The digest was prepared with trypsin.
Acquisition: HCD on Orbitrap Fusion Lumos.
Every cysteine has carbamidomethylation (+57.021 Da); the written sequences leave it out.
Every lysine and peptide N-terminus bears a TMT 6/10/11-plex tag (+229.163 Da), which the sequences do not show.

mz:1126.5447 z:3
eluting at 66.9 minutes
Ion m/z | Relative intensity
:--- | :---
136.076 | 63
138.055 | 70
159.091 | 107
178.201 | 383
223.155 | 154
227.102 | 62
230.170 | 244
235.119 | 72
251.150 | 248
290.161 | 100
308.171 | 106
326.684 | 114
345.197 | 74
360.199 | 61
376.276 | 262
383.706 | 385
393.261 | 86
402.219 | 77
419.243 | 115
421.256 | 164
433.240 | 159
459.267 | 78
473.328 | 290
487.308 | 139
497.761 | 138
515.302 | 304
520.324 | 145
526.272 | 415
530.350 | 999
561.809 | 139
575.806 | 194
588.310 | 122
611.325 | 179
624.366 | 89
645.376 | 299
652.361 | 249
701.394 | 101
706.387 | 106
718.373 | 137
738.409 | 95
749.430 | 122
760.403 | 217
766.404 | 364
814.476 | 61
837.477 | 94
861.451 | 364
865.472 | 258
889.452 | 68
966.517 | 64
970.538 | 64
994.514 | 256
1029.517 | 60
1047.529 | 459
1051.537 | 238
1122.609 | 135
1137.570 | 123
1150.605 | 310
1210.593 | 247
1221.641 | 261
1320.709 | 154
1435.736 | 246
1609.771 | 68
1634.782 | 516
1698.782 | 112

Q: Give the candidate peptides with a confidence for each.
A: {"DGIHNVEGVAVDWM[+15.9949]GDNLYWTDDGPK": "99%"}

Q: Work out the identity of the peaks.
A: y(1) 376.276, y(2) 473.328, y(3) 530.350, y(4) 645.376, y(5) 760.403, y(6) 861.451, y(7) 1047.529, y(8) 1210.593, y(12) 1609.771, b(1) 345.197, b(2) 402.219, b(3) 515.302, b(4) 652.361, b(4)²⁺ 326.684, b(5) 766.404, b(5)²⁺ 383.706, b(6) 865.472, b(6)²⁺ 433.240, b(7) 994.514, b(7)²⁺ 497.761, b(8) 1051.537, b(8)²⁺ 526.272, b(9) 1150.605, b(9)²⁺ 575.806, b(10) 1221.641, b(10)²⁺ 611.325, b(11) 1320.709, b(12) 1435.736, b(12)²⁺ 718.373, y(7)-H2O 1029.517, a(3) 487.308, a(4) 624.366, a(5) 738.409, a(6) 837.477, a(7) 966.517, a(9) 1122.609, internal IH-CO 223.155, internal IH 251.150, internal GIH 308.171, immonium Y 136.076, immonium W 159.091, tag ion 230.170

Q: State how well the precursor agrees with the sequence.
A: Taking 1126.5431 as the calculated m/z, the error equals +1.4 ppm.

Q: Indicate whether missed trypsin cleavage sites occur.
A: None.